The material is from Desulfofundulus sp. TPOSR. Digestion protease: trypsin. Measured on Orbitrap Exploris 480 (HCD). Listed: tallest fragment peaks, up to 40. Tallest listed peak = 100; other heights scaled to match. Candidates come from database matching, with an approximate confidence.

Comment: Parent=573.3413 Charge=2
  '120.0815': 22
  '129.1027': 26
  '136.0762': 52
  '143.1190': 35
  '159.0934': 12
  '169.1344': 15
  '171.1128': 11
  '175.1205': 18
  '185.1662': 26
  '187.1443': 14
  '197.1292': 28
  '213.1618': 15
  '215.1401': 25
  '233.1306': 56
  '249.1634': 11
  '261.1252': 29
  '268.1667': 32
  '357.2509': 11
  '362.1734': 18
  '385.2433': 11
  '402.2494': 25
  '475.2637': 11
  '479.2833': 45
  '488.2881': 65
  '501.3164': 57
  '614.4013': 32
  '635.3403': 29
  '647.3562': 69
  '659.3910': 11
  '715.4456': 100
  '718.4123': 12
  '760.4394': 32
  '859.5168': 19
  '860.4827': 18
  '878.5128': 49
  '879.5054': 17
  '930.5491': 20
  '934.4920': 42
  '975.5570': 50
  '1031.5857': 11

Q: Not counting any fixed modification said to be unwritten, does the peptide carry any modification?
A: No modifications to list.

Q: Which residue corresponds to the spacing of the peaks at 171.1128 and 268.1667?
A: With a residue mass of 97.0528, proline (P) matches the gap of 97.0539.

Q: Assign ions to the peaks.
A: 175.1205 y1, 402.2494 y4, 501.3164 y5, 614.4013 y6, 715.4456 y7, 878.5128 y8, 975.5570 y9, 488.2881 y9(2+), 171.1128 b2, 268.1667 b3, 479.2833 y9-H2O(2+), 143.1190 a2, 185.1662 internal IV-CO, 187.1443 internal TI-CO, 197.1292 internal TI-H2O, 213.1618 internal IV, 215.1401 internal TI, 233.1306 internal PY-CO, 261.1252 internal PY, 362.1734 internal PYT, 136.0762 immonium Y

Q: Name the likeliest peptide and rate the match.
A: {"GIPYTIVGGLR": "99%"}